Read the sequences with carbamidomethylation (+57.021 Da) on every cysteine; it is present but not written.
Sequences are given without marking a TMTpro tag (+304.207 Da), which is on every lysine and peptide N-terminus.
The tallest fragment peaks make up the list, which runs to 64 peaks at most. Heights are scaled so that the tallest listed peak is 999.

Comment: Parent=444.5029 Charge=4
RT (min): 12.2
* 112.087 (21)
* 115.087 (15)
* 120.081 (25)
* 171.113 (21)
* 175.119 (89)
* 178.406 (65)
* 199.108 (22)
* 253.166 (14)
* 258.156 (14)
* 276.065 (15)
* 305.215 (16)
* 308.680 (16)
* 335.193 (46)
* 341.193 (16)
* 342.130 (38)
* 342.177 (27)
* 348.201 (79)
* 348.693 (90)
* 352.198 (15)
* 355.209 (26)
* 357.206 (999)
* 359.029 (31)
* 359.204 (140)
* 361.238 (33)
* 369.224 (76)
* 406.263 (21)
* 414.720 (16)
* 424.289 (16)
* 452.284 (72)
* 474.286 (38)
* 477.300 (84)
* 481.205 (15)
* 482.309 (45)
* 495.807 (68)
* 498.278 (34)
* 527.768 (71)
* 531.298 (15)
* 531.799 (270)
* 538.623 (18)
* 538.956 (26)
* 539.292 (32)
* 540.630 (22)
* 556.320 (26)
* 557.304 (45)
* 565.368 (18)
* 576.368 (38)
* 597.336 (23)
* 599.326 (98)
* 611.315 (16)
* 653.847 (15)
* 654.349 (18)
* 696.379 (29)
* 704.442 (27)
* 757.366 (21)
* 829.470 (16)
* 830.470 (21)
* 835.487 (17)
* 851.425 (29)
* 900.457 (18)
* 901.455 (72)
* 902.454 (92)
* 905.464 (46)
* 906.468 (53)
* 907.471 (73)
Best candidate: FLRPEDPTRPSR, very strong, 99%
Modifications: only the fixed ones | Elemental formula: C72[13C]7H128N22[15N]2O22 | Theoretical neutral mass: 1773.9811 Da | Precursor mass error: +0.8 ppm | Cleavages seen: 9 of 11 | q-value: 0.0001 | From protein: Phosphoribosylformylglycinamidine synthase (PFAS, O15067) | Position in protein: 283-294 | Protein's organism: Homo sapiens | Neutral mass: 1773.982 Da | Residues whose order the peaks leave open: P4-E5, P10-S11
Peak labels:
  175.12 y1
  359.20 y3
  258.16 y4²⁺
  308.68 y5²⁺
  357.21 y6²⁺
  414.72 y7²⁺
  527.77 y9²⁺
  452.28 b1
  565.37 b2
  361.24 b3²⁺
  474.29 b5²⁺
  531.80 b6²⁺
  341.19 y3-H2O
  342.18 y3-NH3
  498.28 y4-NH3
  599.33 y5-NH3
  696.38 y6-NH3
  348.20 y6-H2O²⁺
  348.69 y6-NH3²⁺
  653.85 y11-NH3²⁺
  704.44 b3-NH3
  424.29 a1
  171.11 PT-CO internal
  199.11 PT internal
  342.13 PED internal
  355.21 PTR internal
  539.29 PTRPS internal
  112.09 imm R-NH3
  120.08 imm F
  305.22 cleaved tag
  654.35 y11-NH3²⁺+i

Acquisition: The specimen is from Homo sapiens. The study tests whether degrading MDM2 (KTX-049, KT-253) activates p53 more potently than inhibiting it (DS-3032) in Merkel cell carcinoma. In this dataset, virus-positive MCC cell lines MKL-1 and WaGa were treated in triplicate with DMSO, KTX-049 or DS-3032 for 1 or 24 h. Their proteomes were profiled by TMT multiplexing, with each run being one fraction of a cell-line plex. The protease here was trypsin. The peptide ions were fragmented by HCD; the mass spectrometer was Orbitrap Fusion Lumos.